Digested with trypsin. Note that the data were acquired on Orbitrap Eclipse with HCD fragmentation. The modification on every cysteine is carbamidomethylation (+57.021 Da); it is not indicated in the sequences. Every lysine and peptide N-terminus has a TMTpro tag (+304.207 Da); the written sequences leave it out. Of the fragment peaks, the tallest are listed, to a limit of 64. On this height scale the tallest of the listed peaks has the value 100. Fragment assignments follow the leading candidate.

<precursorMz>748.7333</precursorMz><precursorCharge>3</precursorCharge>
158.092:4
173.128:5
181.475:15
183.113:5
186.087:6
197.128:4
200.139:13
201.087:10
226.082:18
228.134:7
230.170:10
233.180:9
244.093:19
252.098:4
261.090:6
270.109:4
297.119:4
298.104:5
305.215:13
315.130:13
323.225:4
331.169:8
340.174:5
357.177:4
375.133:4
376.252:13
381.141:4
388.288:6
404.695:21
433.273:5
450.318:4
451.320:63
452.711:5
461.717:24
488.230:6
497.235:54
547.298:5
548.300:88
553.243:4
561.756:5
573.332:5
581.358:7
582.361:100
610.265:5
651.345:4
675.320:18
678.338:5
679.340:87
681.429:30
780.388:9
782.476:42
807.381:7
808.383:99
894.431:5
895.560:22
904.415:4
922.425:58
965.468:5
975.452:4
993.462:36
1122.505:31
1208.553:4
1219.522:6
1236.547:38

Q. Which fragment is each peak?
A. 451.320 (y1 +K), 582.361 (y2 +M), 681.429 (y3 +V), 782.476 (y4 +T), 895.560 (y5 +L), 376.252 (b1 +A), 433.273 (b2 +G), 548.300 (b3 +D), 679.340 (b4 +M), 808.383 (b5 +E), 922.425 (b6 +N), 993.462 (b7 +A), 1122.505 (b8 +E), 1236.547 (b9 +N), 904.415 (b6-H2O), 975.452 (b7-H2O), 1219.522 (b9-NH3), 651.345 (a4), 780.388 (a5), 894.431 (a6), 965.468 (a7), 1208.553 (a9), 158.092 (int(NA-CO)), 186.087 (int(NA)), 200.139 (int(NI-CO)), 201.087 (int(AE)), 226.082 (int(EN-H2O)), 228.134 (int(NI)), 244.093 (int(EN)), 261.090 (int(ME)), 297.119 (int(ENA-H2O)), 315.130 (int(ENA)), 357.177 (int(ENI)), 375.133 (int(MEN)), 305.215 (tag ion)

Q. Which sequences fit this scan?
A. AGDMENAENILTVMK (99%)

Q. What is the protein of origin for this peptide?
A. Leucine-rich PPR motif-containing protein, mitochondrial (Lrpprc, Q6PB66, Mus musculus), residues 244 to 258.